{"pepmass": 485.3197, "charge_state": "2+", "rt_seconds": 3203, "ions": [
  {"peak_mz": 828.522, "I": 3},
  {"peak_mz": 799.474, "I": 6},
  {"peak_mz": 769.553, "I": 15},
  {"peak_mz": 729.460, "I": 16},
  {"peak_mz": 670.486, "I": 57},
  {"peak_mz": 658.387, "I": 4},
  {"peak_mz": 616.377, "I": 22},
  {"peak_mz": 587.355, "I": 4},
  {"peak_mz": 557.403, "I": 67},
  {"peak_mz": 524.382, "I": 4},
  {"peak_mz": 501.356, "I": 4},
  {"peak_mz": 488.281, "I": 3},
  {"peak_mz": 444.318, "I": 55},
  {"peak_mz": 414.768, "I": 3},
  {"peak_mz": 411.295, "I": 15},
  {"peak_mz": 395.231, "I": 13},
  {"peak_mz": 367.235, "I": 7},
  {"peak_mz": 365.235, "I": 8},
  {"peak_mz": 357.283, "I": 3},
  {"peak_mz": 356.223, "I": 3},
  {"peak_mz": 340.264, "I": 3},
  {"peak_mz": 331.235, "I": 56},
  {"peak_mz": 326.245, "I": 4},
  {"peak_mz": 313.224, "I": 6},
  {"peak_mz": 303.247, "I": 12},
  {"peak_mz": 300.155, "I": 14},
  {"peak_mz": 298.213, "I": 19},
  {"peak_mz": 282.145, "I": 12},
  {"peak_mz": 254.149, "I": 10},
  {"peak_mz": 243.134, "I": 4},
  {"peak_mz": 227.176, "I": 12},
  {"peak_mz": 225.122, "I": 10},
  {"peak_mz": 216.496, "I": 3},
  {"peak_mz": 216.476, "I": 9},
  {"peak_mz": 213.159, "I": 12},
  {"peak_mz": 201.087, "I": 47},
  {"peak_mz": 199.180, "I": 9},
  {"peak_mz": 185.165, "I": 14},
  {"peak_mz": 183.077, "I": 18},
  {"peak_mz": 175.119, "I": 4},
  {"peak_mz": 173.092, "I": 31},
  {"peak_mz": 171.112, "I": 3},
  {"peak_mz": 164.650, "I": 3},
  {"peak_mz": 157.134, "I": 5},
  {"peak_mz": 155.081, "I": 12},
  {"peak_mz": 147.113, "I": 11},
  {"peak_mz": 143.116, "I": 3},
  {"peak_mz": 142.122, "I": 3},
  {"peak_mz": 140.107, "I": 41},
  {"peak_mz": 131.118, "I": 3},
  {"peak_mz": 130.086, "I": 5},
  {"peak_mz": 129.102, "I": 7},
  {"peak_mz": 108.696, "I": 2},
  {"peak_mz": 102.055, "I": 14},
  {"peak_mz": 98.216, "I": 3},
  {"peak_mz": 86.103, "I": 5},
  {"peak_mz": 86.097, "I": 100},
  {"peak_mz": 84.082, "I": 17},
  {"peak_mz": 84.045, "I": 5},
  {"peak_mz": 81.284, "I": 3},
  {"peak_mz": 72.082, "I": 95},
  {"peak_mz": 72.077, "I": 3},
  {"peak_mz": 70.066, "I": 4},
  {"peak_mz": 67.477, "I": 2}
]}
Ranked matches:
* EAVLLLK(+56.03)K (0.90)
Precursor error: -2.2 ppm | Intensity explained: 76% | Cleavages seen: 6 of 7 | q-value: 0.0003 | Source protein: Large ribosomal subunit protein uL4 (RPL4, P36578) | Residues: 166-173 | Protein's organism: Homo sapiens | Observed mass: 968.625 Da | Residues the ladder does not order: E1-A2
Interpreted peaks:
Imm-L/I: 86.097
Imm-V: 72.082
y4: 557.403
y5: 670.486
y2: 331.235
y3: 444.318
b2: 201.087
a2: 173.092
internal LK(+56.03): 298.213
b2-H2O: 183.077
Imm-K-NH3: 84.082
internal LLK(+56.03): 411.295
y6: 769.553
b3: 300.155
internal VL-CO: 185.165
a1: 102.055
b4-H2O: 395.231
b3-H2O: 282.145
internal LL: 227.176
internal VL: 213.159
y1: 147.113
internal LL-CO: 199.180
y1-H2O: 129.102
y2-H2O: 313.224
Imm-E-H2O: 84.045
y1-NH3: 130.086
internal VLL: 326.245
internal LLLK(+56.03): 524.382
internal AV: 171.112
internal AV-CO: 143.116

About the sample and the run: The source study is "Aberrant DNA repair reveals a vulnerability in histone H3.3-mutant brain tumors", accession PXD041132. The sample was prepared from Homo sapiens. Sample details: strain: U2OS; material: cells (histone gel bands from total extract). Enzyme: trypsin. Peptides were fragmented with HCD and the spectra were recorded on Q Exactive HF.